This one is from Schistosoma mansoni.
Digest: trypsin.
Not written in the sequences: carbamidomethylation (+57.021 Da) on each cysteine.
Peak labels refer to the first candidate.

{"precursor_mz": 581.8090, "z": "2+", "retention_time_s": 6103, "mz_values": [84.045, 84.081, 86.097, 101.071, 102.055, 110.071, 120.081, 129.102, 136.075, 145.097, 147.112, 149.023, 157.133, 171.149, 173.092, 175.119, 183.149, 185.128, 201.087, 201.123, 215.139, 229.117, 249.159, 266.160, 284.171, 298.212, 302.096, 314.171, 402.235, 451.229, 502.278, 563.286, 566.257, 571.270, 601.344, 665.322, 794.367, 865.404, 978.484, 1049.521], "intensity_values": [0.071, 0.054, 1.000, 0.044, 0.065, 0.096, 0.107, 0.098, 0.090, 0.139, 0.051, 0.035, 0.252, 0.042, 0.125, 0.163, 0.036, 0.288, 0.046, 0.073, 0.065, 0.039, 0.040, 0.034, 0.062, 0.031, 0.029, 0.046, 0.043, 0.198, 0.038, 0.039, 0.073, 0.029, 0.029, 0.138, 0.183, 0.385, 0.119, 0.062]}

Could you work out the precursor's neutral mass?
1161.603 Da, calculated as (m/z − 1.00728) × 2.

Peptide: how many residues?
Residues: 10.

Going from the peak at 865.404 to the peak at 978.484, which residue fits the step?
Spacing 113.080 -> leucine or isoleucine (L/I), residue mass 113.084.

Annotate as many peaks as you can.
{"y1": 175.119, "y3": 451.229, "y4": 566.257, "y5": 665.322, "y6": 794.367, "y7": 865.404, "y8": 978.484, "y9": 1049.521, "b2": 185.128, "b3": 298.212, "a2": 157.133, "AE-CO internal": 173.092, "AE internal": 201.087, "EV-CO internal": 201.123, "EV internal": 229.117, "IAE internal": 314.171, "imm E-H2O": 84.045, "imm L/I": 86.097, "imm E": 102.055, "imm F": 120.081}

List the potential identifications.
LAIAEVDFER (almost certain, 99%)

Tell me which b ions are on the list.
b2 and b3.

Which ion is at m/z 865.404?
At m/z 865.404: y7, corresponding to the last 7 residues (AEVDFER), charge 1+.

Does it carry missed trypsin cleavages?
There are none.

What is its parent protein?
Tropomyosin-1 (P42637), residues 169 to 178 (shared; other genes: 2).